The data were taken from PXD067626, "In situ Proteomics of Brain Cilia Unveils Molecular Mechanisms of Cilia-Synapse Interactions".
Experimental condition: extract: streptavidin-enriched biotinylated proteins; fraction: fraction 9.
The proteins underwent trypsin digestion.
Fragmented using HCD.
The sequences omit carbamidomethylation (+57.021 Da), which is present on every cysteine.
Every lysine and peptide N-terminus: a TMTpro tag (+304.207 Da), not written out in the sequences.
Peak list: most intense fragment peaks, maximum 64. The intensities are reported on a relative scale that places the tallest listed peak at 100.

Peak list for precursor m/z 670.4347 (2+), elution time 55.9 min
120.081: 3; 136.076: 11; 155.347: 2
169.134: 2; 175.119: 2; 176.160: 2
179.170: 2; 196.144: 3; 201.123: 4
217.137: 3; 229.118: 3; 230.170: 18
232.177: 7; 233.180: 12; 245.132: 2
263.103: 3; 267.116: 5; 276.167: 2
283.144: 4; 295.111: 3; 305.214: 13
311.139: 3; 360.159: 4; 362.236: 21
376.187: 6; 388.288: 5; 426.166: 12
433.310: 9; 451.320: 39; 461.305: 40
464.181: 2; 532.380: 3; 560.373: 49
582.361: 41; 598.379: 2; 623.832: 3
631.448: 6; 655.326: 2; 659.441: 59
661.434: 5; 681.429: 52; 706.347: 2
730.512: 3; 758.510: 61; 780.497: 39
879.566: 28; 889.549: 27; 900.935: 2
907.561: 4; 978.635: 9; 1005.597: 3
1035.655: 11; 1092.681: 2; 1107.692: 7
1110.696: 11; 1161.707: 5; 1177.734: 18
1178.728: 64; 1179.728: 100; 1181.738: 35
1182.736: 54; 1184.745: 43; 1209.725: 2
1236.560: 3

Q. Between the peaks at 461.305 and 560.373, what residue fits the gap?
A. Peak-to-peak difference 99.068; matches valine (V), residue mass 99.068.

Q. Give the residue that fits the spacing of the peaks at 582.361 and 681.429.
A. The residue matching the gap of 99.068 is valine (V), residue mass 99.068.

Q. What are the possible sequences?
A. GVVVVMK
ID confidence: 99%

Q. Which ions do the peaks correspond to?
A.
305.214: tag ion
362.236: b1
433.310: a2
451.320: y1
461.305: b2
532.380: a3
560.373: b3
582.361: y2
631.448: a4
659.441: b4
661.434: prec-H2O^2+
681.429: y3
730.512: a5
758.510: b5
780.497: y4
879.566: y5
889.549: b6
978.635: y6

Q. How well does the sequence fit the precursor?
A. By calculation the m/z is 670.4350, which means an error of -0.4 ppm.